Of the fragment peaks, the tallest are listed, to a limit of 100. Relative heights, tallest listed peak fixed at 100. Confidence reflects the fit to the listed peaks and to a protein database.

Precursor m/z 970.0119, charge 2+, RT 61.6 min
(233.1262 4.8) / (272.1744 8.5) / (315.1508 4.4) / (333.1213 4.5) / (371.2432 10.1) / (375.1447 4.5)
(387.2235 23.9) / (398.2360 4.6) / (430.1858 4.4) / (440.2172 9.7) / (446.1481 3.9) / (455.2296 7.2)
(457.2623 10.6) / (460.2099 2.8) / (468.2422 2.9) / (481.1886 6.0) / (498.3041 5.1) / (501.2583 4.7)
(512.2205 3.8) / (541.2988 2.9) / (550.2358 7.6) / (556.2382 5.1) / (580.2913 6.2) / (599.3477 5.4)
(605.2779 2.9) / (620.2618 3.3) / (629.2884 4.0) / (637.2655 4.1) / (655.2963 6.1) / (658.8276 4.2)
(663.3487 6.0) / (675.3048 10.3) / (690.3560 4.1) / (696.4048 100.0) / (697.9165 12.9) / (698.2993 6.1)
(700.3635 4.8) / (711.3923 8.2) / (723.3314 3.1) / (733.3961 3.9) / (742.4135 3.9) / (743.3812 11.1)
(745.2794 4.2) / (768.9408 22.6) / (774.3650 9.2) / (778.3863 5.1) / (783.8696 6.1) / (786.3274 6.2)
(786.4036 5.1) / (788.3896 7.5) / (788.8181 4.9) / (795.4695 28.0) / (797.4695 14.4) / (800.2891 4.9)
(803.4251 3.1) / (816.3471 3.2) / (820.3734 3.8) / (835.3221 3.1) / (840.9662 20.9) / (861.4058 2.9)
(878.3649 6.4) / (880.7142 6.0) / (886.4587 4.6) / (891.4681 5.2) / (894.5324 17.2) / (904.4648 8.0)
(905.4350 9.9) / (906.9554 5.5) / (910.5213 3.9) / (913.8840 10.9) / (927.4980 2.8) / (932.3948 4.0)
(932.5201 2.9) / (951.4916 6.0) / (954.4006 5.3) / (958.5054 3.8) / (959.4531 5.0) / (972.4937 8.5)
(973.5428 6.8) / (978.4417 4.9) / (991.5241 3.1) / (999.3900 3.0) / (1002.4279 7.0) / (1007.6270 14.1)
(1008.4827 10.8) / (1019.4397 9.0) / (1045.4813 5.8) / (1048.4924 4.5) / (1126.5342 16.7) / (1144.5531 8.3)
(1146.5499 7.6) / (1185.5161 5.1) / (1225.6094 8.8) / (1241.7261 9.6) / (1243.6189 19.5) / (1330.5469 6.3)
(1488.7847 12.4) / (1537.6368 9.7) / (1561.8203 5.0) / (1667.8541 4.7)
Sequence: EESGPPTSFIVVPEVVPR, 0.99
Intensity explained: 38%
Bonds covered: 10 of 17
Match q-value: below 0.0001
Residues whose order the peaks leave open: S3-G4, P5-T7, S8-F9, E14-V15, P17-R18
Fragment annotation: 272.1744 y2, 371.2432 y3, 599.3477 y5, 696.4048 y6, 795.4695 y7, 894.5324 y8, 1007.6270 y9, 1241.7261 y11, 768.9408 y14(2+), 840.9662 y16(2+), 698.2993 b7, 932.3948 b9, 1045.4813 b10, 1144.5531 b11, 1243.6189 b12, 1667.8541 b16, 1126.5342 b11-18, 1225.6094 b12-18

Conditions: Sample from Arabidopsis thaliana. Recorded for this sample: extract: IgG bead affinity purification, in-gel tryptic digest. Digestion: trypsin. Run on maXis.